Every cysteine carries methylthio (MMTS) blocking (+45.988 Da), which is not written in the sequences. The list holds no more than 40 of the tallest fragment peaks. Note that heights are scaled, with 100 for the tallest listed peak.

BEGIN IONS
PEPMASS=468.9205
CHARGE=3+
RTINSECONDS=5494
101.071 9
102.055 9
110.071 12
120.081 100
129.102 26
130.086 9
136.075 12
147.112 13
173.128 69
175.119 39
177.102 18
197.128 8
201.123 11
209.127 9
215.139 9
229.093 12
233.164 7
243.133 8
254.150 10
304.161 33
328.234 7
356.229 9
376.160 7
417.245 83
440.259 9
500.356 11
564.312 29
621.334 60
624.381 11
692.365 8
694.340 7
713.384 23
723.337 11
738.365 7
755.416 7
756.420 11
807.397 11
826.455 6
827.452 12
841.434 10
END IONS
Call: K(+114.04)LLEDAGFIER
Probability correct: 0.75
Next best: other (prob. 0.25)
Ions assigned:
m/z 102.06: imm(E)
m/z 120.08: imm(F)
m/z 175.12: y1
m/z 209.13: y3²⁺
m/z 215.14: LE-CO internal
m/z 243.13: LE internal
m/z 304.16: y2
m/z 328.23: a2
m/z 356.23: b2
m/z 417.25: y3
m/z 564.31: y4
m/z 621.33: y5
m/z 692.37: y6
m/z 713.38: b5
m/z 807.40: y7
m/z 841.43: b7

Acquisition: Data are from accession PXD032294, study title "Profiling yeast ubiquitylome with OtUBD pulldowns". The sample originates from Saccharomyces cerevisiae. The sample: material: whole cell lysate, affinity pulldown eluate; medium: YPD; time: mid-exponential phase. Protease for the digest: trypsin. Acquired on Q Exactive.